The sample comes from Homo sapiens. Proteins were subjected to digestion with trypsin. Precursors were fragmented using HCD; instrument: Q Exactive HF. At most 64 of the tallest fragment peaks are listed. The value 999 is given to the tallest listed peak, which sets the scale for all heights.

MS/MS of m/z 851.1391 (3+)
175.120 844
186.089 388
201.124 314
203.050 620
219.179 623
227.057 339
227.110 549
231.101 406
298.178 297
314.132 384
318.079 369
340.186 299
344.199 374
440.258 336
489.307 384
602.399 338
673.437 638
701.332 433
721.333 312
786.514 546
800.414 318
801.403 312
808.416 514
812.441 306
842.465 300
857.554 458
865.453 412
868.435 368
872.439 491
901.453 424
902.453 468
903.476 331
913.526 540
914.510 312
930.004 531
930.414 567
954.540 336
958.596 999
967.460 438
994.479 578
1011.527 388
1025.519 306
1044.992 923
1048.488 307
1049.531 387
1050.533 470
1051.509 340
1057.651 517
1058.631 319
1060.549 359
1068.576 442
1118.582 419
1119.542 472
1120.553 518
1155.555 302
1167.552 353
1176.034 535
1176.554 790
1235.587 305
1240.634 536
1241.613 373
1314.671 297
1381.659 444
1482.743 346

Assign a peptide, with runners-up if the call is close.
ANPETHAFVTSPEIVTALAIAGTLK
Certainty: 0.99

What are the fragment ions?
958.596: y10
673.437: y7
786.514: y8
1057.651: y11
857.554: y9
1381.659: b13
967.460: b9
186.089: b2
489.307: y5
1051.509: b10-NH3
602.399: y6
201.124: y4-NH3++
721.333: b7
1235.587: b12-NH3
1155.555: b11

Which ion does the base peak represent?
At m/z 958.596 the ion is y10, which denotes the last 10 residues (TALAIAGTLK), charge 1+.

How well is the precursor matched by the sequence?
The calculated m/z is 851.1304, so the error is +10.2 ppm.